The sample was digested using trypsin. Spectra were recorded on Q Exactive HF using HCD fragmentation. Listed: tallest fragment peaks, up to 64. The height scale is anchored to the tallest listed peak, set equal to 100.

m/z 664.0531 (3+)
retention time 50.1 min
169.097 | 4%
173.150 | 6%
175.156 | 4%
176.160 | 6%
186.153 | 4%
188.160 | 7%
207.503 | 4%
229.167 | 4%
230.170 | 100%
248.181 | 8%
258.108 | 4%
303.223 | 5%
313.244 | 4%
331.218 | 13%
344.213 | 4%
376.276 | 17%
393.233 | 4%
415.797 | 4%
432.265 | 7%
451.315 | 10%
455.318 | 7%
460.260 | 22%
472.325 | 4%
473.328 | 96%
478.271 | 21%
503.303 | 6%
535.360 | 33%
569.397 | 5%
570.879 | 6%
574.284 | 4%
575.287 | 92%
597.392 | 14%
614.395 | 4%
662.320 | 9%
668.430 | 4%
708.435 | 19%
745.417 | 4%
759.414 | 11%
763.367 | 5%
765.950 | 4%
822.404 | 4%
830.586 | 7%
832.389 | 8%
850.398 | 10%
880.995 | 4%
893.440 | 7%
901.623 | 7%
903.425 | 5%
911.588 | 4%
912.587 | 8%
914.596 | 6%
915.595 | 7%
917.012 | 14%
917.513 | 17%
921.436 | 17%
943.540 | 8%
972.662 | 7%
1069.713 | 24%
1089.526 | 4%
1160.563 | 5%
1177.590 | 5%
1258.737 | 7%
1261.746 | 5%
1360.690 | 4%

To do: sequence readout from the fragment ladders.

For the precursor at m/z 664.0531 in charge state 3+, the neutral mass is 1989.137 Da.

y series, reading in from the C-terminus, initial value water plus a proton (19.018):
y1 376.276: +357.258 = K(+229.16)
y2 473.328: +97.052 = P
y3 830.586: +357.258 = K(+229.16)
y4 901.623: +71.037 = A
y5 972.662: +71.039 = A
y6 1069.713: +97.051 = P
Between the last y ion and the whole peptide (MH+): 920.43 = a gap, left open

b-ion series, N-terminus onward, starting at 1.007 (a proton):
b1 331.218: +330.211 = T with the terminal +229.16
b2 460.260: +129.042 = E
b3 575.287: +115.027 = maybe D
b4 662.320: +87.033 = S
b5 763.367: +101.047 = T
b6 850.398: +87.031 = S
b7 921.436: +71.038 = A
b9 1089.526: +168.090 = a gap that fits A + P (order open)
b10 1160.563: +71.037 = A
Final b -> MH+ less water: 811.57 = a gap, left open

So far the sequence reads (tmt)-TE{115.027}STSAPAAK(tmt)PK(tmt), with masses in place of the unread parts.

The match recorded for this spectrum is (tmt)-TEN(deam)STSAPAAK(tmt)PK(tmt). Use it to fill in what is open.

N(deam) weighs 115.027, for the gap of 115.027.
The whole peptide comes to 1989.135 Da, against 1989.137 measured.

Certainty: 99%
Interpreted peaks:
y1	376.276
y2	473.328
y3	830.586
y3 2+	415.797
y4	901.623
y4 2+	451.315
y5	972.662
y6	1069.713
y6 2+	535.360
y7 2+	570.879
y8 2+	614.395
y10 2+	708.435
y11 2+	765.950
b1	331.218
b2	460.260
b3	575.287
b4	662.320
b5	763.367
b6	850.398
b7	921.436
b9	1089.526
b10	1160.563
b11 2+	759.414
y2-H2O	455.318
b6-H2O	832.389
b7-H2O	903.425
a1	303.223
a2	432.265
a6	822.404
a7	893.440
int. AP	169.097
int. PAAK(tmt)	597.392
cleaved tag	230.170